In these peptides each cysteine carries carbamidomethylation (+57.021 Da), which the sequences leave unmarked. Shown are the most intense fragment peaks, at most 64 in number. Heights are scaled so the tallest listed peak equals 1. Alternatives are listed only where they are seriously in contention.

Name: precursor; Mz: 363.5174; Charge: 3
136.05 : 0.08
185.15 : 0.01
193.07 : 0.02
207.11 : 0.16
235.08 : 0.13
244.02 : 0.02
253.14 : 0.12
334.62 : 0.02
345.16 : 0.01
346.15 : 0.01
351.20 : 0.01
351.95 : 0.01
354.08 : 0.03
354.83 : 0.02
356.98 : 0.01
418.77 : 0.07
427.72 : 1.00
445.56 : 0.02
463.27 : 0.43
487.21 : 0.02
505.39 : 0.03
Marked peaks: 505.39 is y4, 253.14 is y4++, 427.72 is y7++ +EGY, 463.27 is y8++ +A, 235.08 is b2 +YA, 418.77 is y7-H2O++, 207.11 is a2
Likeliest peptide: YAEGYPGR[+10.0083]R[+10.0083] - 0.99
Molecular formula: C35[13C]12H69N7[15N]8O14
Share of listed intensity explained: 87%
Bond coverage: 3 of 8
From protein: Serine hydroxymethyltransferase (glyA, A6QIV7)
Position in protein: 51-59

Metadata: Species sampled: Staphylococcus aureus subsp. aureus str. Newman. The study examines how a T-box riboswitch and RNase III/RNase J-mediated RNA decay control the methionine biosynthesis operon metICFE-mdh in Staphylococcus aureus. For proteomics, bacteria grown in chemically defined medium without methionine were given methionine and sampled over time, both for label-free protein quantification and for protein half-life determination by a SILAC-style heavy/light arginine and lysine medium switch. The sample: strain: Newman; material: cells; medium: chemically defined medium without methionine; treatment: methionine addition after methionine deprivation; dose: 10 mM methionine. The sample was digested using trypsin. The fragment scans are low resolution (about ±0.5 m/z).